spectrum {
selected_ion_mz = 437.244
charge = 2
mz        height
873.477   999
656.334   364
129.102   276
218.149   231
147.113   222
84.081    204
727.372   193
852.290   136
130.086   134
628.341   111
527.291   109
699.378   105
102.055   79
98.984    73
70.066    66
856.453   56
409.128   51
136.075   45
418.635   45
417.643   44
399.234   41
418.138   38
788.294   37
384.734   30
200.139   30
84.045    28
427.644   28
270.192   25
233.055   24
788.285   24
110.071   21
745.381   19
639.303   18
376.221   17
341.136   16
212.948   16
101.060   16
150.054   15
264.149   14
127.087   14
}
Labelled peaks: 84.045 (imm. E-H2O), 84.081 (imm. K-NH3), 102.055 (imm. E), 129.102 (y1-H2O), 130.086 (y1-NH3), 147.113 (y1), 200.139 (y2-H2O), 218.149 (y2), 264.149 (b4++), 270.192 (b2), 399.234 (b3), 527.291 (b4), 628.341 (a5), 639.303 (b5-NH3), 656.334 (b5), 699.378 (a6), 727.372 (b6), 873.477 (precursor)
Interpretation: RLEQEAK - 90%; RIEQEAK - 10%
I/L variants: identical fragment masses.
Explained intensity: 79%
Bond coverage: 5 of 6
Residues the ladder does not order: R1-L2

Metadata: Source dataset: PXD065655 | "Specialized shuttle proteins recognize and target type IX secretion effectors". Source species: Flavobacterium johnsoniae. The sample: strain: CJ1827 (streptomycin-resistant derivative of ATCC 17061); material: cell lysate; medium: Casitone Yeast Extract (CYE); extract: anti-GFP co-immunoprecipitation after DSSO cross-linking. Digest: trypsin. Acquired on Q Exactive Plus. Multiply charged fragments may be listed at their singly charged m/z, since the data were charge-deconvoluted.